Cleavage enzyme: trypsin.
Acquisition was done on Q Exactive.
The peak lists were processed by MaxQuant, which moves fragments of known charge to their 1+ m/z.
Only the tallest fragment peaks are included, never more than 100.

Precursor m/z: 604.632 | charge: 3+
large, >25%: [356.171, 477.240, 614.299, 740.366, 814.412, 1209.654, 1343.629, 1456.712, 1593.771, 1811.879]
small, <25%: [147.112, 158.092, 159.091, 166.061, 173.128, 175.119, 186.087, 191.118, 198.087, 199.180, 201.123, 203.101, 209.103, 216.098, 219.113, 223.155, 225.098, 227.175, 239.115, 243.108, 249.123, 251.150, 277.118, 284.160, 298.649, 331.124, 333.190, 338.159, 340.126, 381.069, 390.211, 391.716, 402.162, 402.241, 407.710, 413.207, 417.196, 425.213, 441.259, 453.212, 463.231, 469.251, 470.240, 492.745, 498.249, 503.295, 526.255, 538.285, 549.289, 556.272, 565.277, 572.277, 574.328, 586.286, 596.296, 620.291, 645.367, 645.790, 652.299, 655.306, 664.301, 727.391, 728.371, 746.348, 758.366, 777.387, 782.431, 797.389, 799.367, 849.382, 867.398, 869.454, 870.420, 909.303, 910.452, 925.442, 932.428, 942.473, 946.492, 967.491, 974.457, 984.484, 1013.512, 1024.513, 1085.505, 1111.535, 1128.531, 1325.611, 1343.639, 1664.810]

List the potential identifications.
- FAHISQDAQSLHSGASR [99%]

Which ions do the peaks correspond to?
y6	614.299
y13	1343.629
y15	1593.771
b3	356.171
y5	477.240
y14	1456.712
y8	814.412
prec	1811.879
y10	1013.512
IS internal	201.123
y16	1664.810
y13-H2O	1325.611
HI internal	251.150
HI-CO internal	223.155
y4	390.211
y9	942.473
y7	727.391
y1	175.119
y11	1128.531
SQD internal	331.124
b4	469.251
AH internal	209.103
b8	870.420
SQ internal	216.098
b3-H2O	338.159
SLHS internal	425.213
y12-NH3^2	620.291
y1-NH3	158.092
b10	1085.505
y15^2	797.389
HS internal	225.098
b7	799.367
y6-H2O^2	298.649
y3	333.190
a2	191.118
IS-CO internal	173.128
y9-NH3^2	463.231
SQDA internal	402.162
y6-H2O	596.296
a4	441.259
y8^2	407.710
SQ-H2O internal	198.087
b2	219.113
y10-H2O^2	498.249
y9-NH3	925.442

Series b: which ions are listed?
b2, b3, b4, b7, b8 and b10.

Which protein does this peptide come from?
Serine/threonine-protein kinase/endoribonuclease IRE2 (ERN2, Q76MJ5), residues 472 to 488.

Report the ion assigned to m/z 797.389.
m/z 797.389 represents y15^2, namely the last 15 residues (HISQDAQSLHSGASR), charge 2+.

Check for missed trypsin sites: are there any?
None.